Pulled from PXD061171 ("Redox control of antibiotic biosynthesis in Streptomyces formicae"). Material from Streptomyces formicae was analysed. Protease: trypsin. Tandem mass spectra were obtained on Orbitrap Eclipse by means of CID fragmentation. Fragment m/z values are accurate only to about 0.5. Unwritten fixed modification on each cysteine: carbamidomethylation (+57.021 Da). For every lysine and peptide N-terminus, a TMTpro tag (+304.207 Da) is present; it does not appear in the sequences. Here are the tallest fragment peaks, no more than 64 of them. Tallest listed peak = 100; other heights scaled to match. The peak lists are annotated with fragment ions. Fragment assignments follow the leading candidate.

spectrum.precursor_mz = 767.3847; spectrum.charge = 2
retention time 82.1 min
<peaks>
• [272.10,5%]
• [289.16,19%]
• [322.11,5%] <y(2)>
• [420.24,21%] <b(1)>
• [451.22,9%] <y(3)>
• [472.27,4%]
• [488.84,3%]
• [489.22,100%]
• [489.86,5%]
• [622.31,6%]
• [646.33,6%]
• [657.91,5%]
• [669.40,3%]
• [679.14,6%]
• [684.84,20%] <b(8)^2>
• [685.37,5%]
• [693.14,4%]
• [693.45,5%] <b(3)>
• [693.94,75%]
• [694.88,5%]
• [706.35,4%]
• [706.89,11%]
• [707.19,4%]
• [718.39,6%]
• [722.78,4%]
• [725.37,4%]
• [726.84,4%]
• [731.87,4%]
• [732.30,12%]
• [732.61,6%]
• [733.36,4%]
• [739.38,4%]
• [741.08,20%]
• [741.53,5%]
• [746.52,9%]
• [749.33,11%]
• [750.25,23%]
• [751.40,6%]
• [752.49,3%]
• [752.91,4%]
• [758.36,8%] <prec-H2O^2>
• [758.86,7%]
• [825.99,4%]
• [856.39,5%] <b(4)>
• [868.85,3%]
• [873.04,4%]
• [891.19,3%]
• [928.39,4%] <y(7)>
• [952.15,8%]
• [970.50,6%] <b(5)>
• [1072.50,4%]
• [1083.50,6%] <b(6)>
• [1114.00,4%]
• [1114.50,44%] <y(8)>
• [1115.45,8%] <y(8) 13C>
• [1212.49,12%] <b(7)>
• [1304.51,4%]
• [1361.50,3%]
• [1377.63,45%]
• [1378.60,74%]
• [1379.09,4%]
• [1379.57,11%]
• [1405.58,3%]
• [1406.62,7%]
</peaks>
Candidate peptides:
#1 DWSYNLERF (99%)
Modified residues: only the fixed ones | Calculated monoisotopic mass: 1532.7584 Da | Error: -2.3 ppm | Explained intensity: 21% | Protein match: FAD-binding protein (KY5_6674, A0A291QJE3) | Location: 277-285 | Taxon: Streptomyces formicae | Measured neutral mass: 1532.755 Da | Peptide ends: one end was not made by the enzyme | Residues the ladder does not order: none